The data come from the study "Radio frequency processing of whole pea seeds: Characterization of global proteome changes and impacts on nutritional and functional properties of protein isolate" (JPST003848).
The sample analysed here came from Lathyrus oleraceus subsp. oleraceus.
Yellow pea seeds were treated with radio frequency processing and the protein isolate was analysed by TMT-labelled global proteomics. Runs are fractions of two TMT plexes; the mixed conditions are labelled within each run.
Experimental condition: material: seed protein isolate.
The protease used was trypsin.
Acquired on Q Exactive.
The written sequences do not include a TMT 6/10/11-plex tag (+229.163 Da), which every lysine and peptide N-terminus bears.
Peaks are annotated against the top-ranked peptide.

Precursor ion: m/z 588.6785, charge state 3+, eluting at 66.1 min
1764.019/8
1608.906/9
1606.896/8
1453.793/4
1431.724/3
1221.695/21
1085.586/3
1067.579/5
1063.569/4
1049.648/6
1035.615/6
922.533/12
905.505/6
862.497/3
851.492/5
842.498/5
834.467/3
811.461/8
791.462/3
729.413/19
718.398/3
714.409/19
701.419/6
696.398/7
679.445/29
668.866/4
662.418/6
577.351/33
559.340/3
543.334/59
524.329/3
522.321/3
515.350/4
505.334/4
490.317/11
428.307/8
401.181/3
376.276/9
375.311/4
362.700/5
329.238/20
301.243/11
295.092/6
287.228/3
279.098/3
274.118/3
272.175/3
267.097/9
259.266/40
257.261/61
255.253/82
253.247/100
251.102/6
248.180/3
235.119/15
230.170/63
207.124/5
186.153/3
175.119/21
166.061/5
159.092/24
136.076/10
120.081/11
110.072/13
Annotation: y1 = 175.12; y3 = 679.45; y5 = 851.49; y6 = 922.53; y7 = 1035.62; y8 = 1221.70; y9(2+) = 668.87; y10(2+) = 718.40; b1 = 329.24; b2 = 428.31; b3 = 543.33; b4 = 729.41; b5 = 842.50; b8 = 1085.59; y2-NH3 = 515.35; y3-NH3 = 662.42; y5-NH3 = 834.47; y6-NH3 = 905.51; b8-H2O = 1067.58; a1 = 301.24; a4 = 701.42; parent = 1764.02; internal VDW = 401.18; immonium F = 120.08; immonium W = 159.09; whole tag = 230.17
Likeliest peptide: VVDWLAGDFKR
Confidence: 0.99
Also possible: none found
Modified residues: only the fixed ones
Theoretical neutral mass: 1763.0136 Da
Explained intensity: 41%
Bonds covered: 8 of 10
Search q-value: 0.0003
Precursor neutral mass: 1763.014 Da
Stretches of unproven order: G7-D8, F9-K10